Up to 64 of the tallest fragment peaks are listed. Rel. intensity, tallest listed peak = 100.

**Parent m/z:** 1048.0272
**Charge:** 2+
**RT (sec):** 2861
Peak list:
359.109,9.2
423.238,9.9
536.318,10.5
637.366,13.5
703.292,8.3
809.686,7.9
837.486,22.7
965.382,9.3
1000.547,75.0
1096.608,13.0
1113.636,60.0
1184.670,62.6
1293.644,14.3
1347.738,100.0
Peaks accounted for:
ion	m/z
y3+ +FTR	423.238
y4+ +L	536.318
y5+ +T	637.366
y7+ +TV	837.486
y8+ +Y	1000.547
y9+ +L	1113.636
y10+ +A	1184.670
y11+ +Y	1347.738
y9-NH3+	1096.608
b8-NH3+	965.382
Possible sequences:
* LFEDNEYALYTVTLFTR (99%)
Formula: C98H143N21O30
Theoretical neutral mass: 2094.0310 Da
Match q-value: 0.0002
Precursor neutral mass: 2094.040 Da

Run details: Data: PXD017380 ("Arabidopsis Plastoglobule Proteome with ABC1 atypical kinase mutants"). Species sampled: Arabidopsis thaliana. Experimental condition: strain: Col-0; time: 2.5 weeks growth; medium: soil, 16 hour photoperiod. Peptides were generated by digestion with trypsin. MS used: Q Exactive.